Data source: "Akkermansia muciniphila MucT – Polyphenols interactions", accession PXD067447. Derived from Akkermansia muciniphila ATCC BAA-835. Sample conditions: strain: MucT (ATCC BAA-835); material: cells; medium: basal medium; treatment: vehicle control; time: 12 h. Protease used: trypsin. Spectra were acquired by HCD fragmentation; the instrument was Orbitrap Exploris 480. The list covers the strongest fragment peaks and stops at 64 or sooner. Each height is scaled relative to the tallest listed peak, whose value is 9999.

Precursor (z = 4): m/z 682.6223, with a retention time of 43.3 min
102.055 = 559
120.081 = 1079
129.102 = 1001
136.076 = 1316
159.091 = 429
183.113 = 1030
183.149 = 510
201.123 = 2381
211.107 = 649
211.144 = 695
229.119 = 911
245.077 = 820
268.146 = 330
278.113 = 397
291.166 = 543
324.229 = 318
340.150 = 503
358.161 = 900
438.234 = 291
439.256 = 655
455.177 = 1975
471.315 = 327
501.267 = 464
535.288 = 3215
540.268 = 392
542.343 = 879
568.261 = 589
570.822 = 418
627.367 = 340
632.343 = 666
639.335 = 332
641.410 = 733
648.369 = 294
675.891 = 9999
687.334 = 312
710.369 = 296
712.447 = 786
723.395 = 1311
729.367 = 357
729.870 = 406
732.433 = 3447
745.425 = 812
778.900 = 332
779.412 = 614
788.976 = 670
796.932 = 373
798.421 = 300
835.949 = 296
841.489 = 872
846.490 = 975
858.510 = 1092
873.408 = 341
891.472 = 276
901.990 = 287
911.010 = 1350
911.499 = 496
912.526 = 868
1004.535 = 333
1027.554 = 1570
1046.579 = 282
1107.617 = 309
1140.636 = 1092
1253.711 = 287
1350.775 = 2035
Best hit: KLENFLIYNFPC[Propionamide]KGVELIPFSGK
ID confidence: doubtful
Could also be: KLENFLIYNFPC[Propionamide]KGVELLPFSGK (doubtful)
These differ only by I and L, which have the same mass.
Observed mass: 2726.460 Da
Peaks accounted for for the first candidate:
ion	m/z
y5+	535.288
Y immonium	136.076
y13++	723.395
b7+	858.510
F immonium	120.081
y1-H2O+	129.102
b7-NH3+	841.489
b6+	745.425
b5+	632.343
y4-NH3++	211.107
E immonium	102.055
y3+	291.166
y14++	796.932
b8-NH3+	1004.535
y5++	268.146
int(LIP)	324.229
y6+	648.369
y4+	438.234
y10+	1046.579